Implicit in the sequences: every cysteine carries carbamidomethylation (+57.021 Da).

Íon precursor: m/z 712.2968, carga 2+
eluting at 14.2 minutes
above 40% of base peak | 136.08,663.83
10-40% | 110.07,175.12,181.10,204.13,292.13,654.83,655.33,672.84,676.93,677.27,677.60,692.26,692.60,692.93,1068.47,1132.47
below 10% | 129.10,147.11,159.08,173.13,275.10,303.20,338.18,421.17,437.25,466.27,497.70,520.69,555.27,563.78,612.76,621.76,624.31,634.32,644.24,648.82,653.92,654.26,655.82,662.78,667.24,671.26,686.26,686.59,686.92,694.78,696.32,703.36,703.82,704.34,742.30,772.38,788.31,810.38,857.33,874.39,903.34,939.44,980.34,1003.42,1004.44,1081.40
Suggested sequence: YQEEM(+15.99)M(+15.99)NYVGK
Match confidence: very high, 99%
Monoisotopic mass: 1422.5796 Da
Intensity explained: 24%
Bond coverage: 7 of 10
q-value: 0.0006
From protein: High mobility group protein B4 (HMGB4, Q8WW32)
Precursor neutral mass: 1422.579 Da
Peak labels:
| m/z | ion |
|---|---|
| 129.10 | y1-H2O |
| 136.08 | imm. Y |
| 147.11 | y1 |
| 204.13 | y2 |
| 275.10 | b2-NH3 |
| 292.13 | b2 |
| 303.20 | y3 |
| 421.17 | b3 |
| 466.27 | y4 |
| 621.76 | y10-H2O++ |
| 810.38 | y7-CH4SO |
| 874.39 | y7 |
| 1003.42 | y8 |
| 1068.47 | y9-CH4SO |
| 1132.47 | y9 |

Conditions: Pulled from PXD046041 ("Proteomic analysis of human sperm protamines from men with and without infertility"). The origin of the sample is Homo sapiens. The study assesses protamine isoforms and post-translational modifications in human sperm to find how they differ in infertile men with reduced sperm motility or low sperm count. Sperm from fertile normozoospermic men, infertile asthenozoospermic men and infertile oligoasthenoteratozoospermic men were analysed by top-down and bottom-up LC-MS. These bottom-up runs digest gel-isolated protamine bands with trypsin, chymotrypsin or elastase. Sample details: material: sperm; extract: acid-extracted protamines, gel bands of protamine 1 and 2. Enzyme: trypsin. Analysis was carried out on Orbitrap Fusion Lumos.